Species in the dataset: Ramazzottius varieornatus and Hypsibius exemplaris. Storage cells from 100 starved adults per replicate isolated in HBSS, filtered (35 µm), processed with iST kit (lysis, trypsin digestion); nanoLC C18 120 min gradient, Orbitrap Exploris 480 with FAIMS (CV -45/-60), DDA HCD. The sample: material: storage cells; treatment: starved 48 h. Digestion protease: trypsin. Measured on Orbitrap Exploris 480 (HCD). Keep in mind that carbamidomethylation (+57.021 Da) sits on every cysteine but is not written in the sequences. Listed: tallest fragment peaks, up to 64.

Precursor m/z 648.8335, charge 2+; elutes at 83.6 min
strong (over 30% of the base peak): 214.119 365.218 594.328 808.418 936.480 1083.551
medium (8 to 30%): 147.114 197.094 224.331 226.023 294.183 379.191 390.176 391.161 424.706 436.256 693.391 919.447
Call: VNFQDVSAAAFK (near certain)
Modified residues: none; Chemical formula: C59H89N15O18; Monoisotopic mass: 1295.6510 Da; Error: +1.1 ppm; Bonds covered: 9 of 11; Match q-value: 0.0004; Taxon: Hypsibius exemplaris; Residues the ladder does not order: V1-N2, S7-A8
What each peak is: y8 at 808.418; b2 at 214.119; y9 at 936.480; y10 at 1083.551; y6 at 594.328; y3 at 365.218; y1 at 147.114; y7 at 693.391; y9-NH3 at 919.447; y2 at 294.183; y4 at 436.256; b2-NH3 at 197.094; internal NFQ at 390.176; internal FQD at 391.161